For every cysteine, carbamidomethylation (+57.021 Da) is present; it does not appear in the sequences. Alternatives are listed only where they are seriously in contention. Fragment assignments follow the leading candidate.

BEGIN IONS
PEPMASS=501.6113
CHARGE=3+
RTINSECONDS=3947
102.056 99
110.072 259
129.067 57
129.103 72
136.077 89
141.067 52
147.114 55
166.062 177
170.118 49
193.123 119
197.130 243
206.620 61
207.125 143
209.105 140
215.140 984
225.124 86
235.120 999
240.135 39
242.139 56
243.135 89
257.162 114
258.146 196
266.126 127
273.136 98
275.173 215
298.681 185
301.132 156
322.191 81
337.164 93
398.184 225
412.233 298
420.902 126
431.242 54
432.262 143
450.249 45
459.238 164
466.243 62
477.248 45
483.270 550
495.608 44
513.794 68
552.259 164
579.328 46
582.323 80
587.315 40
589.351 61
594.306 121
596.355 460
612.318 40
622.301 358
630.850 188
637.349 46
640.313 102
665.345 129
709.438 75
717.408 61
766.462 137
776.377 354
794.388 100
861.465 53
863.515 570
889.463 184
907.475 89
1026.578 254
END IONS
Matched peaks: 147.11: y1; 275.17: y2; 412.23: y3; 206.62: y3++; 483.27: y4; 242.14: y4++; 596.36: y5; 298.68: y5++; 709.44: y6; 766.46: y7; 863.52: y8; 432.26: y8++; 1026.58: y9; 513.79: y9++; 582.32: y10++; 630.85: y11++; 420.90: y11+++; 243.14: b2; 477.25: b4; 640.31: b5; 794.39: b7; 907.48: b8; 129.10: y1-H2O; 257.16: y2-H2O; 258.15: y2-NH3; 466.24: y4-NH3; 579.33: y5-NH3; 225.12: b2-H2O; 459.24: b4-H2O; 622.30: b5-H2O; 776.38: b7-H2O; 889.46: b8-H2O; 102.06: a1; 215.14: a2; 612.32: a5; 495.61: precursor-H2O+++; 207.13: int. PH-CO; 209.11: int. AH; 235.12: int. PH; 266.13: int. HQ; 273.14: int. HY-CO; 301.13: int. HY; 322.19: int. LAH; 337.16: int. AHQ; 398.18: int. PHY; 450.25: int. LAHQ; 552.26: int. PHYPG; 589.35: int. PGLLAH; 665.35: int. PHYPGL; 110.07: imm(H); 136.08: imm(Y)
Potential peptides:
- ELPHYPGLLAHQK - confident
Modified residues: none; Formula: C70H107N19O18; Share of listed intensity explained: 90%; From protein: Mucin-7 (MUC7, Q8TAX7); Protein positions: 44-56; Neutral mass: 1501.812 Da; Order taken from the database: E1-L2

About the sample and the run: The sample comes from Homo sapiens. Sample conditions: material: saliva; clinical group: healthy. Peptides were fragmented with HCD.